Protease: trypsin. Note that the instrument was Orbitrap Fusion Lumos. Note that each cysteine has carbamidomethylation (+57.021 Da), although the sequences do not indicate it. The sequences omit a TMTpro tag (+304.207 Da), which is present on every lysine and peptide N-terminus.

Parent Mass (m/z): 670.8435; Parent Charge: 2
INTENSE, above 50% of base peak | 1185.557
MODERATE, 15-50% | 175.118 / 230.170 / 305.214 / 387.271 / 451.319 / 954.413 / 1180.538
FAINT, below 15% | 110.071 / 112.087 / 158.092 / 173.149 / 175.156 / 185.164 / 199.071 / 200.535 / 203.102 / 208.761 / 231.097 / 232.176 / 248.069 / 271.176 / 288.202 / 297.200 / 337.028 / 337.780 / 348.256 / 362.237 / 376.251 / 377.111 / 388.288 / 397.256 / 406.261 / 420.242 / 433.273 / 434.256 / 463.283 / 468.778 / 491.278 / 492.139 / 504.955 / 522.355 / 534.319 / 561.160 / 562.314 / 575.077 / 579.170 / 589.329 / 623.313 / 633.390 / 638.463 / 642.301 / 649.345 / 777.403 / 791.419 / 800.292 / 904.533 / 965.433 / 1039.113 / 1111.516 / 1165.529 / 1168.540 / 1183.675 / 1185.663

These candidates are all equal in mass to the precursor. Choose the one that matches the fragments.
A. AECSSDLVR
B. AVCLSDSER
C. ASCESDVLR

C, sequence ASCESDVLR.

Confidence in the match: very high, 99%
Matched peaks:
175.118: y1
288.202: y2
387.271: y3
589.329: y5
965.433: y8
376.251: b1
463.283: b2
623.313: b3
954.413: b6
158.092: y1-NH3
271.176: y2-NH3
348.256: a1
377.111: int SCE
492.139: int CESD
112.087: R-NH3 immonium
305.214: tag ion